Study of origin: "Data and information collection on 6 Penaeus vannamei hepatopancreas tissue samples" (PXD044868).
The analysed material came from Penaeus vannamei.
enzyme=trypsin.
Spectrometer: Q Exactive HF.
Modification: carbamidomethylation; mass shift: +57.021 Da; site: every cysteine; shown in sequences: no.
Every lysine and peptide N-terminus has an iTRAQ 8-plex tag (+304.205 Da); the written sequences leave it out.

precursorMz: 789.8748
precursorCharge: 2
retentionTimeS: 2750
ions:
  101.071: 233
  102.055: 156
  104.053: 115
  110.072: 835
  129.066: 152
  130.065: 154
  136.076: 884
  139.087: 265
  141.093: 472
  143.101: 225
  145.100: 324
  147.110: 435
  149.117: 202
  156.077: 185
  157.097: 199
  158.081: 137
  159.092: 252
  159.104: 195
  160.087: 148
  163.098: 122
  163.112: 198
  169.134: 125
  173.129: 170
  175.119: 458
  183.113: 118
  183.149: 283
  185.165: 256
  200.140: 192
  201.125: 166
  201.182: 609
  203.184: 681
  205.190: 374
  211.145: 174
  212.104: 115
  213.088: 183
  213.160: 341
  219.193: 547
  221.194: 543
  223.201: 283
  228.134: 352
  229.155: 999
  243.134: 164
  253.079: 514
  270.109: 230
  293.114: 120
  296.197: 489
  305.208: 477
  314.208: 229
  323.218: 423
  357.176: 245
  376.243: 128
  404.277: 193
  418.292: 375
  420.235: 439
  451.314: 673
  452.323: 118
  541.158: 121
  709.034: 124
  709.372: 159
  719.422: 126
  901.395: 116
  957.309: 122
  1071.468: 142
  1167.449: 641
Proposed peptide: DYSCASTFNPL (weak, 40%)
Peak identities: imm(Y) = 136.076; y2-H2O = 211.145; y2 = 229.155; b1 = 420.235; b5 = 901.395; b7-H2O = 1071.468